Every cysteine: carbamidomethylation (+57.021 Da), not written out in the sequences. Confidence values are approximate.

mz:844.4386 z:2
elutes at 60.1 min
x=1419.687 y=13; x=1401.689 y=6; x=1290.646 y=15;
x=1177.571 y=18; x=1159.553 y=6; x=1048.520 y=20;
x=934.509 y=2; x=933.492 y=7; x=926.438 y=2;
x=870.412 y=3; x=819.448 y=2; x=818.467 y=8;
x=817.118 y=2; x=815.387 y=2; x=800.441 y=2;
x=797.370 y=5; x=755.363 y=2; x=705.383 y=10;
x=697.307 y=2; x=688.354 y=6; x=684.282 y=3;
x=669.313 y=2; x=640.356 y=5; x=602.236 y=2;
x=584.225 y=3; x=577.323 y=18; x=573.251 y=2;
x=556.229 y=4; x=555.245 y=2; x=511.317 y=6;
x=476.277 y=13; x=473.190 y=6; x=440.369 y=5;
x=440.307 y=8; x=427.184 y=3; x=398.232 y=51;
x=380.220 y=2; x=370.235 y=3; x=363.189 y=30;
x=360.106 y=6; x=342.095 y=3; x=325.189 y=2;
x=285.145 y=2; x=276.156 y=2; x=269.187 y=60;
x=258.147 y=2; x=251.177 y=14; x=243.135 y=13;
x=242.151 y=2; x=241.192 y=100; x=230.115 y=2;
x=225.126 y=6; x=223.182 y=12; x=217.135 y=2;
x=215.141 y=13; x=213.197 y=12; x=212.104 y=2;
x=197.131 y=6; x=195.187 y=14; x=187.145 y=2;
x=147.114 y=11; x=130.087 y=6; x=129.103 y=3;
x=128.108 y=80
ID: (ac)-ILELEDDIQTISEK - more likely than not
Neutral mass: 1686.863 Da
Assignments:
147.114  y1
276.156  y2
363.189  y3
476.277  y4
577.323  y5
705.383  y6
818.467  y7
933.492  y8
1048.520  y9
1177.571  y10
1290.646  y11
1419.687  y12
269.187  b2
398.232  b3
511.317  b4
640.356  b5
870.412  b7
129.103  y1-H2O
130.087  y1-NH3
258.147  y2-H2O
688.354  y6-NH3
1159.553  y10-H2O
1401.689  y12-H2O
251.177  b2-H2O
380.220  b3-H2O
128.108  a1
241.192  a2
370.235  a3
187.145  int(TI-CO)
197.131  int(TI-H2O)
212.104  int(QT-H2O)
215.141  int(TI)
225.126  int(LE-H2O)
230.115  int(QT)
242.151  int(IQ)
243.135  int(LE)
342.095  int(EDD-H2O)
360.106  int(EDD)
473.190  int(LEDD)

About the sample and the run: This sample is of Homo sapiens origin. GFP immunoprecipitation (µMACS), SDS-PAGE, in-gel reduction, alkylation and trypsin digestion, C18 tip cleanup; EASY-nLC1000 with 50 cm C18 EASY-Spray column, 50 min gradient; Q Exactive, data-dependent Top10. Recorded for this sample: strain: Flp-In T-REx HEK293; material: cell lysate; genotype: stable expression of EGFP-CALCOCO1; treatment: bait: EGFP-CALCOCO1; extract: GFP immunoprecipitate. Digestion was done with trypsin. The measurements used Q Exactive as the mass spectrometer and HCD for fragmentation.